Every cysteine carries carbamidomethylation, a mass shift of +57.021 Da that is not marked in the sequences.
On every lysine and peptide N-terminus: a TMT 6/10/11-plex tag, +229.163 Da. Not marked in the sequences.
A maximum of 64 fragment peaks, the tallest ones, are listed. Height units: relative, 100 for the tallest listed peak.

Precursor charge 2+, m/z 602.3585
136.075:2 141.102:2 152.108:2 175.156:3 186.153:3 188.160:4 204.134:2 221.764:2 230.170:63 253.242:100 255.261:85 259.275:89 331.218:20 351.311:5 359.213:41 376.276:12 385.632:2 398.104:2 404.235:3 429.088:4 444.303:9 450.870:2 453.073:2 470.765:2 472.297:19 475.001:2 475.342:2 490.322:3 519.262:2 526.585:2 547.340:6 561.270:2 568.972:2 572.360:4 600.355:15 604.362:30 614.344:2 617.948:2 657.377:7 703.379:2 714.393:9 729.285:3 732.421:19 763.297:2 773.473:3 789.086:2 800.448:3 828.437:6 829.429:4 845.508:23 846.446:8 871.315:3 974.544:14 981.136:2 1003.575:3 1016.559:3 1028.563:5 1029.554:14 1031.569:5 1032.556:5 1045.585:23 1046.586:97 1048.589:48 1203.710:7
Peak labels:
intact tag	230.17
a1+	331.22
b1+	359.21
y1+	376.28
a2+	444.30
b2+	472.30
y2+	490.32
y3+	547.34
a3+	572.36
b3+	600.36
y4+	604.36
b4+	657.38
b5+	714.39
y5+	732.42
a6+	800.45
b6+	828.44
y6+	845.51
prec+	1203.71
Assignment: EIQGGNK [confident, 99%]
PTMs: only the fixed ones | Calculated monoisotopic mass: 1202.7025 Da | Precursor error: -0.0 ppm | Intensity explained: 34% | Bonds covered: 6 of 6 | Protein match: Uncharacterized protein (MGAL_10B091240, A0A8B6BMA1) | Location: 114-120 | Species: Mytilus galloprovincialis | Measured neutral mass: 1202.702 Da | Residues the ladder does not order: none

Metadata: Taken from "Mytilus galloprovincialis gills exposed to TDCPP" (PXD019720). The analysed material came from Mytilus galloprovincialis. Sample conditions: run type: fraction series; material: gills; mixed conditions: control, solvent control (acetone) and TDCPP 10 µg/L at 7 and 28 days; extract: high pH reversed-phase peptide fraction; fraction: fraction 3. The digest was prepared with trypsin. MS used: LTQ Orbitrap Elite.